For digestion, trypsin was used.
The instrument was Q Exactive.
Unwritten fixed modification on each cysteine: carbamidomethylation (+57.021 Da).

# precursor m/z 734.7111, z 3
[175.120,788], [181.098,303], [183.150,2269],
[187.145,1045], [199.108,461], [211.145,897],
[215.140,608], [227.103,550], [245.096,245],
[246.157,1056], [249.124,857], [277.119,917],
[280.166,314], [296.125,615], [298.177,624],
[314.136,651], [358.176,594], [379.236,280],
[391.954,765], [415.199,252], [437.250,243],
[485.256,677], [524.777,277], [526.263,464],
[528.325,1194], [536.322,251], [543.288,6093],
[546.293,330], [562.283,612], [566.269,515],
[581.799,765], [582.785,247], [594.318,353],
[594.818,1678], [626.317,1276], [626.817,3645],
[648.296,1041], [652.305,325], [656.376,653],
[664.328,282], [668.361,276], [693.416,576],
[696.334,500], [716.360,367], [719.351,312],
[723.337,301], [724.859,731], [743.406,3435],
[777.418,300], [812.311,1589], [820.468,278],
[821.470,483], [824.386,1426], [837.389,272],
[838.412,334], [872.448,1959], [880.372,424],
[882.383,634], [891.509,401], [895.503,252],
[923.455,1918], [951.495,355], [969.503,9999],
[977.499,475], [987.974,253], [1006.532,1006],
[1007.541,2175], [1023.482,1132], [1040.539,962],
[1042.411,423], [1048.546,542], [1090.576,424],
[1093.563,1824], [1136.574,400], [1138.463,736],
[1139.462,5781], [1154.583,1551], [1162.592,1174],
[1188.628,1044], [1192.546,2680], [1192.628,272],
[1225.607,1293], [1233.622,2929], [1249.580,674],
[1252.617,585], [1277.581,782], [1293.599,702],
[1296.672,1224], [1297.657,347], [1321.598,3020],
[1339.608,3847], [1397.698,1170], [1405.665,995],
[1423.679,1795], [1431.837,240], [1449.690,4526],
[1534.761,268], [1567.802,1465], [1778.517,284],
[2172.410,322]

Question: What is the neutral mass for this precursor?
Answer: 2201.111 Da, where the mass equals 3 times (m/z − 1.00728).

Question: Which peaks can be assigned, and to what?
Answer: 175.120 (y1), 183.150 (a2), 211.145 (b2), 246.157 (y2), 280.166 (b3-H2O), 296.125 (internal-PES-H2O), 298.177 (b3), 314.136 (internal-PES), 358.176 (y3-NH3), 379.236 (b4-H2O), 485.256 (y9++), 524.777 (b11++), 526.263 (y5-NH3), 543.288 (y5), 581.799 (b12++), 656.376 (y6), 668.361 (b7), 743.406 (y7), 872.448 (y8), 951.495 (y9-H2O), 969.503 (y9), 977.499 (b10), 987.974 (y20-NH3++), 1040.539 (y10), 1048.546 (b11), 1136.574 (y11-H2O), 1154.583 (y11), 1162.592 (b12), 1225.607 (y12), 1233.622 (b13), 1296.672 (y13), 1397.698 (y14), 1534.761 (y15)

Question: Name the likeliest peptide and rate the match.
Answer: PLSVEAAHTAANAPESIPAEAR (confidence 99%)

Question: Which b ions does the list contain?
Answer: b2, b3, b7, b10, b11, b12 and b13.

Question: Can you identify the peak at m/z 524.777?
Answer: Ion b11++ is the peak at m/z 524.777: the first 11 residues (PLSVEAAHTAA), charge 2+.